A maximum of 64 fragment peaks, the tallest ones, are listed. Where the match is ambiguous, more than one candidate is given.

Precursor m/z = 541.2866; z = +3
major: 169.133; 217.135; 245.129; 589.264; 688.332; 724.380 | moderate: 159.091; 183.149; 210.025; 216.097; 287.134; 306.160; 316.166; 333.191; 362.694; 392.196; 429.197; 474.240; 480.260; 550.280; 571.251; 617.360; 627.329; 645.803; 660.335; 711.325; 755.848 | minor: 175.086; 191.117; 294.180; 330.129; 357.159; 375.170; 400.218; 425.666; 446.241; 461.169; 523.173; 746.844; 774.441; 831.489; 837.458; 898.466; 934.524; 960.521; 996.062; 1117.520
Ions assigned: 688.332 -> b6; 724.380 -> y5; 589.264 -> b5; 245.129 -> internal PF; 217.135 -> internal PF-28; 392.196 -> internal PFF; 333.191 -> y2; 480.260 -> y3; 627.329 -> y4; 660.335 -> a6; 362.694 -> y5^2; 474.240 -> b4; 571.251 -> b5-18; 316.166 -> y2-17; 429.197 -> internal DVDV; 159.091 -> Imm-W; 375.170 -> b3; 934.524 -> y7; 357.159 -> b3-18; 330.129 -> internal DVD; 461.169 -> internal MDVD; 446.241 -> a4; 837.458 -> y6; 898.466 -> b8
Call: KMDVDVPLPFFWK
Assignment confidence: 0.99
Mods: none
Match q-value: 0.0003
Organism: Salmo salar
Order taken from the database: K1-D3, W12-K13

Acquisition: Biological source: Salmo salar. Conditions of this sample: material: blood plasma. The protease here was trypsin. Measured on Q Exactive.